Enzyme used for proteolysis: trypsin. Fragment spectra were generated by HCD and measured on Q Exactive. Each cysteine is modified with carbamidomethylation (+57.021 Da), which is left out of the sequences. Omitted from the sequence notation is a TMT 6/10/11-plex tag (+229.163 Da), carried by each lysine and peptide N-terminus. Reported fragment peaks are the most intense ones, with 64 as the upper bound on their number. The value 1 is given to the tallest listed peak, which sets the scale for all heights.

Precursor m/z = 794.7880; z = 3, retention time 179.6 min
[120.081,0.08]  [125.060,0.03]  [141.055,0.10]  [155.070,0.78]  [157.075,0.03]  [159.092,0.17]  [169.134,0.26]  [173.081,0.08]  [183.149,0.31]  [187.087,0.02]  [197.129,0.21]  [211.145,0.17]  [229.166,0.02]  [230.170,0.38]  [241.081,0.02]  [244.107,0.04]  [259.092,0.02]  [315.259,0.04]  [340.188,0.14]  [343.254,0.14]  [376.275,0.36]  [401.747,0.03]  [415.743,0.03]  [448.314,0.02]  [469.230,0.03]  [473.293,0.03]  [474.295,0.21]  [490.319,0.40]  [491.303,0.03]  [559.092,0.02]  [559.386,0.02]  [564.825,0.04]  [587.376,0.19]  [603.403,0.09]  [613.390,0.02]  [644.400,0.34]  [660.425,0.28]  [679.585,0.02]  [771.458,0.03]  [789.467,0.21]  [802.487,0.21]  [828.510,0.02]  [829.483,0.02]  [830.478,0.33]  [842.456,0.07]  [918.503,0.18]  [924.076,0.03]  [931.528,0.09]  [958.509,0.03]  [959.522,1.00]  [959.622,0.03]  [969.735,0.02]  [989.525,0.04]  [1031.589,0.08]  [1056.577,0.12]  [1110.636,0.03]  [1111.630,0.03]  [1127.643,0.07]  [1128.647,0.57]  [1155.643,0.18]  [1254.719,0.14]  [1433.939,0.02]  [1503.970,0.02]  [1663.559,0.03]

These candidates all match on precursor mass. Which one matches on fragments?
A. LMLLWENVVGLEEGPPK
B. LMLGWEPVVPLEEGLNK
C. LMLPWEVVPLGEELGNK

Choice B (LMLGWEPVVPLEEGLNK).

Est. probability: 99%
Peak annotations:
159.092  imm(W)
169.134  PV-CO internal
183.149  PL-CO internal
197.129  PV internal
211.145  PL internal
230.170  whole tag
241.081  EE-H2O internal
244.107  GW internal
259.092  EE internal
315.259  a1
340.188  PLE internal
343.254  b1
376.275  y1
469.230  PLEE internal
473.293  y2-NH3
474.295  b2
490.319  y2
559.386  a3
564.825  y8^2
587.376  b3
603.403  y3
644.400  b4
660.425  y4
771.458  y5-H2O
789.467  y5
802.487  a5
830.478  b5
918.503  y6
931.528  a6
959.522  b6
1031.589  y7
1056.577  b7
1110.636  y8-H2O
1111.630  y8-H2O+i
1127.643  a8
1128.647  y8
1155.643  b8
1254.719  b9